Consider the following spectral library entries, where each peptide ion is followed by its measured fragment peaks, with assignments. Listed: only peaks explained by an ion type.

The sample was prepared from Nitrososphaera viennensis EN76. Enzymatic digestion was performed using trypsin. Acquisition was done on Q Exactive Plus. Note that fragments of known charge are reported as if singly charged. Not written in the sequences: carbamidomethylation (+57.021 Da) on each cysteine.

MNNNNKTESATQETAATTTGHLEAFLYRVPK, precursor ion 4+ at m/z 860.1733
1875.008 / 100 "y17"
1803.980 / 98 "y16"
1976.062 / 76 "y18"
2105.104 / 75 "y19"
1732.934 / 65 "y15"
1122.638 / 16 "y9"
1235.714 / 15 "y10"
244.165 / 15 "y2"
246.091 / 13 "b2"
243.143 / 8 "int. NK"
594.257 / 8 "b11-H2O²⁺"
1205.531 / 7 "b11"
594.749 / 7 "b11-NH3²⁺"
499.333 / 6 "y4"
359.155 / 6 "int. TQE"
922.551 / 6 "y7"
775.482 / 6 "y6"
946.405 / 6 "b8"
344.193 / 6 "int. NKT"
Confidence: near certain